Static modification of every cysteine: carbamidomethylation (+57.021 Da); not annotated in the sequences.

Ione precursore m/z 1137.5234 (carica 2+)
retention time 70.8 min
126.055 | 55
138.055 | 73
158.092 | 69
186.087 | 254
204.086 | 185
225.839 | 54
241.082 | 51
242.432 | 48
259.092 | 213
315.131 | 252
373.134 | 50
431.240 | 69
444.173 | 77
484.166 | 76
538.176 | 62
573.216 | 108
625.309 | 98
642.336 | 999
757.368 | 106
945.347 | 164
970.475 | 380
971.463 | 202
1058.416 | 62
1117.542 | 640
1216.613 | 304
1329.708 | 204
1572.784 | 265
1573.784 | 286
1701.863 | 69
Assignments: 431.24: y3 +HFK, 642.34: y5 +PN, 757.37: y6 +D, 970.48: y9 +GGV, 1117.54: y10 +F, 1216.61: y11 +V, 1329.71: y12 +L, 1572.78: y15 +GGE, 186.09: b2 +NA, 315.13: b3 +E, 444.17: b4 +E, 573.22: b5 +E, 945.35: b9, 625.31: y5-NH3, 971.46: y18-H2O++, 158.09: a2, 241.08: EE-H2O internal, 259.09: EE internal, 373.13: EEGG internal, 1573.78: y15 iso1
Peptide: NAEEEEGGELVFGGVDPNHFK 0.99
Modifications: none
Precursor error: +3.8 ppm
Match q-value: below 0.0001
Protein: Aspartic proteinase (LOC101258673, A0A3Q7HDP5)
Organism: Solanum lycopersicum
Neutral mass: 2273.032 Da
Order taken from the database: N1-A2, G7-E9, G13-V15, P17-N18, H19-K21

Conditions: Sample from Solanum lycopersicum. The sample: strain: Micro-Tom; material: stamens from 10 mm floral buds. Digest: trypsin. The instrument used was Q Exactive.